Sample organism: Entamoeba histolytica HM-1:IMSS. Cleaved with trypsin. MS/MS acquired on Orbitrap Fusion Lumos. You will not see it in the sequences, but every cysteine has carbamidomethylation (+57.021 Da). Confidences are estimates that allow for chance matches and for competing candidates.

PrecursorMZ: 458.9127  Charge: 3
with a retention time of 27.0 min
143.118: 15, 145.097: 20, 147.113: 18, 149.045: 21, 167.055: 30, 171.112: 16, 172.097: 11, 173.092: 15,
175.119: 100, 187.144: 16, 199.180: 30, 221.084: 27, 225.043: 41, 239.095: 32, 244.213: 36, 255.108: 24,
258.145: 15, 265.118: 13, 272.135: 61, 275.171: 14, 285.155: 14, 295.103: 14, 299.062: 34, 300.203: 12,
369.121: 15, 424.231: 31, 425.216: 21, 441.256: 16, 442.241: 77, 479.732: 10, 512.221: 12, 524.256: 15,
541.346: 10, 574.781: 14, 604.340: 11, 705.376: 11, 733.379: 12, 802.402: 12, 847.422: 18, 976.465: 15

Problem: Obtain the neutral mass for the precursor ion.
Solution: Neutral mass = 3 × (m/z − 1.00728) = 1373.716 Da.

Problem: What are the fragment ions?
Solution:
175.119	y1
604.340	y5
733.379	y6
847.422	y7
976.465	y8
524.256	y9^2+
574.781	y10^2+
479.732	y8-H2O^2+
199.180	a2

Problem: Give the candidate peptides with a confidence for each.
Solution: IITAENEETAKR
How sure: confident, 99%